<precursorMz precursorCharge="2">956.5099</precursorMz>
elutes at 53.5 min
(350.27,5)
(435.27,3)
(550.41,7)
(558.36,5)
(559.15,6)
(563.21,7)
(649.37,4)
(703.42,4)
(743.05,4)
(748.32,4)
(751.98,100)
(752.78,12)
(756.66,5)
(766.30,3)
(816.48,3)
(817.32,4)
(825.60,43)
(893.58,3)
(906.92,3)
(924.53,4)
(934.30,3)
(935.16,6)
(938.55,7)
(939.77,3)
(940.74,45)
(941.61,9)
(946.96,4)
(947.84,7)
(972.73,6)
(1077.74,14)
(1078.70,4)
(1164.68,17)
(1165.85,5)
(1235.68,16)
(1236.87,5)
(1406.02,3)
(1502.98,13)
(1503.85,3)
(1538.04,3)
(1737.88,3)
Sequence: VYFPGLASHPQQVLAER (almost certain)
Calculated mass: 1911.0003 Da
Share of listed intensity explained: 76%
Backbone bonds with an ion: 9 of 16
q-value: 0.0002
From protein: O-succinylhomoserine sulfhydrylase (metZ, A0A1E7YMC9)
Residues: 289-305
Measured neutral mass: 1911.005 Da
Residues whose order the peaks leave open: V1-Y2, G5-L6, P10-L14, A15-E16
Labelled peaks: y(8)+ at 940.74; y(9)+ at 1077.74; y(10)+ at 1164.68; y(11)+ at 1235.68; y(13)+ at 1406.02; y(13)++ at 703.42; y(14)+ at 1502.98; y(14)++ at 751.98; y(15)++ at 825.60; b(9)+ at 972.73; b(14)+ at 1538.04; b(16)+ at 1737.88; y(14)-H2O++ at 743.05; a(6)+ at 649.37; p-H2O++ at 947.84; y(8)+ isotope at 941.61; y(9)+ isotope at 1078.70; y(10)+ isotope at 1165.85; y(11)+ isotope at 1236.87; y(14)+ isotope at 1503.85

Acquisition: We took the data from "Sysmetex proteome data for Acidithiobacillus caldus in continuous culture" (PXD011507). Organism of origin: Acidithiobacillus caldus. Sample conditions: strain: DSM 8584; genome: GCF_000175575.2; setting: axenic continuous culture, 38 °C; medium: Mackintosh basal salt medium with 5 mM potassium tetrathionate, pH 2.0. Digestion of the proteins employed trypsin. The fragmentation method was CID, and the measurements were made on LTQ Orbitrap Elite. Fragment m/z values are accurate only to about 0.5.